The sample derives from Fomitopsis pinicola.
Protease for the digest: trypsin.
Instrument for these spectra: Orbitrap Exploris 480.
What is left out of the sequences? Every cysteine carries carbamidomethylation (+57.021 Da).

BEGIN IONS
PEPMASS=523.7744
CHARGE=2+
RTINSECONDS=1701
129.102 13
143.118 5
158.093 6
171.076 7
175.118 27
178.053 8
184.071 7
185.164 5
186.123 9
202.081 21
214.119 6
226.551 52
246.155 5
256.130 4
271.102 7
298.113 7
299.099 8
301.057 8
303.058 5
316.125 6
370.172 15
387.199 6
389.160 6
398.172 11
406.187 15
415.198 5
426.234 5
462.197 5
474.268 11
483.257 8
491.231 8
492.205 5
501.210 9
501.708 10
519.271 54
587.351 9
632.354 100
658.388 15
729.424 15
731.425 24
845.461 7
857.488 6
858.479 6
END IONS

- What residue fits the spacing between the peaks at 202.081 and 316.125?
  A residue mass of 114.043, that of asparagine (N), matches the observed gap of 114.044.

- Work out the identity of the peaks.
  y1 175.12, y2 246.16, y3 406.19, y4 519.27, y5 632.35, y6 731.43, y7 845.46, b3 202.08, b4 316.13, b5 415.20, y1-NH3 158.09, y3-NH3 389.16, b3-H2O 184.07, b4-H2O 298.11, b4-NH3 299.10, b5-NH3 398.17, a5 387.20, int(NV-CO) 186.12, int(NV) 214.12

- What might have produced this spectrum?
  GGSNVILCAR [confident]
Probably co-isolated: STQAALLADR [z=2] - y4 474.27, y5 587.35, y6 658.39, y7 729.42, y8 857.49